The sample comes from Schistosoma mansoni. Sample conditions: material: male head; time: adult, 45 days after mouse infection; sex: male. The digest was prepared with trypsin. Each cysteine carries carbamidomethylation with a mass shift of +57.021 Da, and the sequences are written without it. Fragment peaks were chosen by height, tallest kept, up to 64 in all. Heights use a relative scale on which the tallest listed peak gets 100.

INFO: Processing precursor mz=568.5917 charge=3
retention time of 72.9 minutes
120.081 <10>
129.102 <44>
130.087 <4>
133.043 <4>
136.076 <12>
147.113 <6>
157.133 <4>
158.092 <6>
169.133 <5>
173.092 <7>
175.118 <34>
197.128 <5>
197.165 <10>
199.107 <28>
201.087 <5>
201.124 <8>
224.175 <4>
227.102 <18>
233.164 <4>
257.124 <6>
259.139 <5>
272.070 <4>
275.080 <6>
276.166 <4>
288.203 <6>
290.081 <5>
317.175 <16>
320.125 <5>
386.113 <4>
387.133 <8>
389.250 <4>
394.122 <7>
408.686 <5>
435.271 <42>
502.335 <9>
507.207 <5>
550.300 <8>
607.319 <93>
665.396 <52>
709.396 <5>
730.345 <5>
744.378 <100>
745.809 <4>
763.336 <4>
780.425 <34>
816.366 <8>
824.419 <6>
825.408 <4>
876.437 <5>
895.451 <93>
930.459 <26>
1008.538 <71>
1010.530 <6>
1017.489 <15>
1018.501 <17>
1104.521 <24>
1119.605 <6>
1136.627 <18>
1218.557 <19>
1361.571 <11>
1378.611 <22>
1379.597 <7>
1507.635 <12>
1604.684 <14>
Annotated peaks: 744.378 y6; 607.319 y5; 435.271 y3; 175.118 y1; 199.107 internal PE-CO; 930.459 y7; 1104.521 y9; 1218.557 y10; 227.102 internal PE; 1018.501 y8 13C; 1017.489 y8; 1604.684 y13; 1507.635 y12; 1361.571 y11-NH3; 120.081 immonium F; 550.300 y4; 387.133 internal PEC; 275.080 internal CN; 288.203 y2; 158.092 y1-NH3; 169.133 a2; 320.125 internal GDF; 197.128 b2; 290.081 internal EC; 272.070 internal EC-H2O; 745.809 y12-NH3^2; 133.043 immonium C(cam)
Candidate: VPECNSSWHGDFIR [very strong]
Modified residues: only the fixed ones | Precursor error: +0.6 ppm | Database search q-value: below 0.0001 | Residues whose order the peaks leave open: E3-C4